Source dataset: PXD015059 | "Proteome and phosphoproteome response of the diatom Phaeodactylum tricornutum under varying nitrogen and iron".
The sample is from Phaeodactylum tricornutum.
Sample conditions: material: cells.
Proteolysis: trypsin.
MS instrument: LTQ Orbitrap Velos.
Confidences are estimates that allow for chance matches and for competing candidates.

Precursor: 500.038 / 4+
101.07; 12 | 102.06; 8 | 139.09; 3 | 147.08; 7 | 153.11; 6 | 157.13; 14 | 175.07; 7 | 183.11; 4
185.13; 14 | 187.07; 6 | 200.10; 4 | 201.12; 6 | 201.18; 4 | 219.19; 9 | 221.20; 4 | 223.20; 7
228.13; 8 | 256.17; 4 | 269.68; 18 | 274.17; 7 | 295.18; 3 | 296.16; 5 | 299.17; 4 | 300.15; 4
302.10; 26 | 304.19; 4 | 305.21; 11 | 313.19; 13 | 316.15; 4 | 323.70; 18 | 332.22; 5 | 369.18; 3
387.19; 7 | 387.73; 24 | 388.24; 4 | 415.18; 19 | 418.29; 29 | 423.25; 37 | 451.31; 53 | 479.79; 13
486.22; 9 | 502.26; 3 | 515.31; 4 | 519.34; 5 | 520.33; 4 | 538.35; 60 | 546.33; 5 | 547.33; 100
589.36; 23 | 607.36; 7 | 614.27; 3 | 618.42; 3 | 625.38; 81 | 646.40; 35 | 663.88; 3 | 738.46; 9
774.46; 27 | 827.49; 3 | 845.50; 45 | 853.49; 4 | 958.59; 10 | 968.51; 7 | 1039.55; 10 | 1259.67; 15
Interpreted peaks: 451.31 -> y1; 538.35 -> y2; 269.68 -> y2++; 625.38 -> y3; 313.19 -> y3++; 738.46 -> y4; 853.49 -> y5; 968.51 -> y6; 1039.55 -> y7; 418.29 -> b1; 547.33 -> b2; 646.40 -> b3; 774.46 -> b4; 845.50 -> b5; 958.59 -> b6; 1259.67 -> b9; 520.33 -> y2-H2O; 607.36 -> y3-H2O; 304.19 -> y3-H2O++; 827.49 -> b5-H2O; 519.34 -> a2; 147.08 -> SS-CO internal; 157.13 -> AI-CO internal; 175.07 -> SS internal; 183.11 -> IS-H2O internal; 185.13 -> AI internal; 187.07 -> AD internal; 200.10 -> QA internal; 201.12 -> IS internal; 256.17 -> AIA internal; 300.15 -> IAD internal; 302.10 -> ADD internal; 415.18 -> IADD internal; 101.07 -> Imm-Q; 102.06 -> Imm-E; 305.21 -> cleaved tag
Shortlist:
1. (itraq8)-LEVQAIADDISSK(itraq8) (confidence 99%)
Modified residues: an iTRAQ 8-plex tag on the N-terminus and an iTRAQ 8-plex tag on K13
Molecular formula: C73[13C]14H149N21[15N]2O29
Calculated monoisotopic mass: 1996.1302 Da
Intensity explained: 75%
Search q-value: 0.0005
Protein match: Cytochrome b6 (petB, A0T0B8)
Position in protein: 12-24
Measured neutral mass: 1996.123 Da